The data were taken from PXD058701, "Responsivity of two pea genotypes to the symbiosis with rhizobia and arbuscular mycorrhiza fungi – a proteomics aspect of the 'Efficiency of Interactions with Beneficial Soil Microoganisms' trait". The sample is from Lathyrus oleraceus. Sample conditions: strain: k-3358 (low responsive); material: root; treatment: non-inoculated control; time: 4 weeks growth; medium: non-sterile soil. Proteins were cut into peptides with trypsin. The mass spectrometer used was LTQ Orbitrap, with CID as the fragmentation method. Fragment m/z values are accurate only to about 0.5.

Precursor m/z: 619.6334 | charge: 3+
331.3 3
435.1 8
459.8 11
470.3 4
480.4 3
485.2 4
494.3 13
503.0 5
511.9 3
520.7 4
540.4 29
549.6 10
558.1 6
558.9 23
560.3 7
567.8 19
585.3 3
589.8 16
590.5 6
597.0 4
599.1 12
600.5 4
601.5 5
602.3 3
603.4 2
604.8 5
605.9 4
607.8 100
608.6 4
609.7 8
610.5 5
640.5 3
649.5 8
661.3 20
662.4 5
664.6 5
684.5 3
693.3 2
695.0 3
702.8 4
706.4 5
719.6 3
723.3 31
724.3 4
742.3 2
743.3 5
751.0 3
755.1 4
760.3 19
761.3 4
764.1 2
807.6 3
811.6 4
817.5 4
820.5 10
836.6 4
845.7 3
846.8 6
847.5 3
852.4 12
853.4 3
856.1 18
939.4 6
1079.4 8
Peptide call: RFMPEVGTSEYNDLAK
Reliability: very high, 99%
Other possibilities: n/a
PTMs: none
Molecular formula: C81H125N21O27S
Mass error: +0.5 ppm
Bonds covered: 10 of 15
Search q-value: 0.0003
Fragment matches: 560.3 y5, 723.3 y6, 852.4 y7, 939.4 y8, 470.3 y8²⁺, 520.7 y9²⁺, 549.6 y10²⁺, 599.1 y11²⁺, 435.1 b3, 661.3 b5, 760.3 b6, 817.5 b7, 459.8 b8²⁺, 567.8 b10²⁺, 820.5 b14²⁺, 856.1 b15²⁺, 1079.4 y10-H2O, 540.4 y10-H2O²⁺, 589.8 y11-H2O²⁺, 742.3 b6-H2O, 743.3 b6-NH3, 494.3 b9-H2O²⁺, 558.9 b10-H2O²⁺, 662.4 b5 13C, 724.3 y6 13C, 761.3 b6 13C, 853.4 y7 13C